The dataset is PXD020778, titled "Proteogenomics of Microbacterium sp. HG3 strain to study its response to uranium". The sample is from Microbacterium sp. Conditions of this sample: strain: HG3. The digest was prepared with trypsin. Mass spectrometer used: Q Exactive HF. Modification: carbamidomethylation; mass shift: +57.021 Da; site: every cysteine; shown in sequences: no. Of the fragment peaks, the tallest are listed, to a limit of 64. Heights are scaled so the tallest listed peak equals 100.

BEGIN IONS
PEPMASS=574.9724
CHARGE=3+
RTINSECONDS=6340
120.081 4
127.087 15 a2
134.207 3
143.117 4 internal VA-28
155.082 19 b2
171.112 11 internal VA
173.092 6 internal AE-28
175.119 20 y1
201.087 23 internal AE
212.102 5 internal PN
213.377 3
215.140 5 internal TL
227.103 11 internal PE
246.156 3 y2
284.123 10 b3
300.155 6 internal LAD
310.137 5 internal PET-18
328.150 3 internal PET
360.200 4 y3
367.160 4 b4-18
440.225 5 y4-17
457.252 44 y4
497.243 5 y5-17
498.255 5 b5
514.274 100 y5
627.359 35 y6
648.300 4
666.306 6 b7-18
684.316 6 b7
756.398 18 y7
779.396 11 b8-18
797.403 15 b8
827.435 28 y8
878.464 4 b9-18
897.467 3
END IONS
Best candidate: GPETLADLVAELGPNAR, probability 0.99
Molecular formula: C74H123N21O26
Explained intensity: 96%
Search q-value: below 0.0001
Precursor neutral mass: 1721.895 Da